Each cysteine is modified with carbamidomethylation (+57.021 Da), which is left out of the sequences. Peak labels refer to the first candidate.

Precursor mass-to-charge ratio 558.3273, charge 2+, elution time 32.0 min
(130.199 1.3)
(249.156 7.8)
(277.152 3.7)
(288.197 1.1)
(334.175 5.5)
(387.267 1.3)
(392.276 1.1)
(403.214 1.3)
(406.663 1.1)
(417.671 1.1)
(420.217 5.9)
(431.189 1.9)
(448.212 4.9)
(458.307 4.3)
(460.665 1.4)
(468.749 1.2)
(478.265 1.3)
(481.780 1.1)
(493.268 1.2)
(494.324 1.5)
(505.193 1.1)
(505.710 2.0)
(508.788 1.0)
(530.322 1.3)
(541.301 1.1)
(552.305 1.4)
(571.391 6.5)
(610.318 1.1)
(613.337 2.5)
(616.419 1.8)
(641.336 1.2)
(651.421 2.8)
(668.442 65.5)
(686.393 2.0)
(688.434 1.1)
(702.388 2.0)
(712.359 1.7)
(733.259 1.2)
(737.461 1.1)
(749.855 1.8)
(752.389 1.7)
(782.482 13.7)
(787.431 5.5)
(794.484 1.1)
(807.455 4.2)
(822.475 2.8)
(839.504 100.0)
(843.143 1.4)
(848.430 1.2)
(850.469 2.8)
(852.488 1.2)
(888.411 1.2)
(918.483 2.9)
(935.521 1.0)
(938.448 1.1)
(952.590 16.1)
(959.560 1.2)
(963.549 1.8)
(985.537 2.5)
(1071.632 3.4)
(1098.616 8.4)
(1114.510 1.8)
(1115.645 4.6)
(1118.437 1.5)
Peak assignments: y2 +IR at 288.197; y3 +V at 387.267; y4 +A at 458.307; y5 +L at 571.391; y6 +P at 668.442; y7 +N at 782.482; y8 +G at 839.504; y9 +L at 952.590; b2 +YL at 277.152; b3 +G at 334.175; b4 +N at 448.212; y6-17 at 651.421; y8-17 at 822.475; b4-17 at 431.189; b6-17 at 641.336; b7-17 at 712.359; a2 at 249.156; p at 1115.645
Top candidate: YLGNPLAVIR, firm, 99%
Formula: C52H86N14O13 | Precursor error: -8.8 ppm | Matched intensity: 74% | Cleavages seen: 8 of 9 | Species: Periconia digitata | Neutral mass: 1114.640 Da | Residues the ladder does not order: I9-R10

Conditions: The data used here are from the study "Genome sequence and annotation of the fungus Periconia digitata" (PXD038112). Source organism: Periconia digitata. Conditions of this sample: strain: Y3 (CNCM I-4278); material: mycelium. The peptides come from proteins digested with trypsin. Acquired on timsTOF Pro.